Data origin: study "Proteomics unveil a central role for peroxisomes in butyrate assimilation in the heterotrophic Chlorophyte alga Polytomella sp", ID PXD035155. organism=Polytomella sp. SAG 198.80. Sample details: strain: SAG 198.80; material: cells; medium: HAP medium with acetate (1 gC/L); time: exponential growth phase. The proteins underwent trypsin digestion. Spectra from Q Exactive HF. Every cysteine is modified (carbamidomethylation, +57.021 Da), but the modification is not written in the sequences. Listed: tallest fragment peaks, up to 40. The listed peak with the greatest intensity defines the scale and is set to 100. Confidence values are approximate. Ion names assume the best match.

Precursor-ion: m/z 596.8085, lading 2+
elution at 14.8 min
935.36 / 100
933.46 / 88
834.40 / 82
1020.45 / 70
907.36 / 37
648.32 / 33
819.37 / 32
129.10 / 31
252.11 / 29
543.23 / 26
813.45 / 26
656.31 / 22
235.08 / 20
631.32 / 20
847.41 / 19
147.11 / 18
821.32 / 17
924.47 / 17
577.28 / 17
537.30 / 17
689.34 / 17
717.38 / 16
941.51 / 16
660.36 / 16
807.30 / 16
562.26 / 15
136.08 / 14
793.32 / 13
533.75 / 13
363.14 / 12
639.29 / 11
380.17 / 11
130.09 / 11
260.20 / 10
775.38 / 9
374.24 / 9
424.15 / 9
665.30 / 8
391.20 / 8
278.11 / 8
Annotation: 147.11 y(1), 577.28 y(5), 648.32 y(6), 834.40 y(7), 933.46 y(8), 129.10 y(1)-H2O, 130.09 y(1)-NH3
Candidate: MKVWAEDSVK (confidence 0.99)
Chemical formula: C53H85N13O16S; Monoisotopic mass: 1191.5958 Da; Share of listed intensity explained: 29%; Cleavages seen: 5 of 9; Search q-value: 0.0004; Order not fixed by the main ion series: M1-K2, E6-V9